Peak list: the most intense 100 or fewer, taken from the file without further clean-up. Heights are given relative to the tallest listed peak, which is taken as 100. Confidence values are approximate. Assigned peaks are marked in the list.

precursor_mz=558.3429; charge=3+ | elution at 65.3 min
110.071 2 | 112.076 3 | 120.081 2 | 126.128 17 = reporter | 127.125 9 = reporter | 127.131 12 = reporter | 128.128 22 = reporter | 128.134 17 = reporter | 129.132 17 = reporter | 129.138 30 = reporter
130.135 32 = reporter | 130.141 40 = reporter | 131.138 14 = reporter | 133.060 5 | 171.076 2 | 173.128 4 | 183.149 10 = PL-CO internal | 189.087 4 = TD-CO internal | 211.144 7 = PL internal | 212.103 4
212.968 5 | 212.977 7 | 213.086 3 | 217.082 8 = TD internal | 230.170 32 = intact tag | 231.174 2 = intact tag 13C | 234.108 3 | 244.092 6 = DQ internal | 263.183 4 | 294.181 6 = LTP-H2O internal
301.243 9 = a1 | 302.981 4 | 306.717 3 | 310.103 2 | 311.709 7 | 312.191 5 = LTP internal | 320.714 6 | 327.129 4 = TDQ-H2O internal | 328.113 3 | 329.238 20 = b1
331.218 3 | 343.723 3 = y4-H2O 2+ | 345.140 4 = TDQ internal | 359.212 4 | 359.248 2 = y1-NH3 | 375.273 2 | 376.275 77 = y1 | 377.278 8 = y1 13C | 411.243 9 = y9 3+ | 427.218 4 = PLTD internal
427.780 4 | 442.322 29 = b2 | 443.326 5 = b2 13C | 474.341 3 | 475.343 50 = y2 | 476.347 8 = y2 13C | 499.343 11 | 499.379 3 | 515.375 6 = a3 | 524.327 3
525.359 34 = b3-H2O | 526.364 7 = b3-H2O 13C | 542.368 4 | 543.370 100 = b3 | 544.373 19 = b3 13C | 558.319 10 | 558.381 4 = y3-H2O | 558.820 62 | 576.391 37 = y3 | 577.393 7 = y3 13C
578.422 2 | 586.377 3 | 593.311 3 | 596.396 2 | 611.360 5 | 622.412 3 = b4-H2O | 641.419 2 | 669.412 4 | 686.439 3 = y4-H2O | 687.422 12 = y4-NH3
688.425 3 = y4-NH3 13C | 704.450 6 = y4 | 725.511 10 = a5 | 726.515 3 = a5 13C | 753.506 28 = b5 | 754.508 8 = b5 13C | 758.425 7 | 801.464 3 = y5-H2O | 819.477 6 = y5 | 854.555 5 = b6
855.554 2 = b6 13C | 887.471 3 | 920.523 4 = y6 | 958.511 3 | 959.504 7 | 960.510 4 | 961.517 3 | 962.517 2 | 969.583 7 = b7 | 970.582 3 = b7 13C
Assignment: (tmt)-VLTPLTDQTVK(tmt), 99%
Chemical formula: C70[13C]8H135N15[15N]2O22
Error: -6.4 ppm
Explained intensity: 79%
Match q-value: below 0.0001
Source protein: Myosin-binding protein C, slow-type (MYBPC1, A0A3Q2L3W6)
Species: Equus caballus
Precursor neutral mass: 1672.007 Da
Order not fixed by the main ion series: P4-L5

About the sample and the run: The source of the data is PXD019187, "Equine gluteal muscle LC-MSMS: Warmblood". Species sampled: Equus caballus. Sample conditions: strain: Warmblood; material: gluteus medius muscle; mixed groups: myofibrillar myopathy and control horses in one TMT10 set; extract: RIPA buffer protein extract, tryptic peptides. Protease: trypsin. MS used: Q Exactive HF.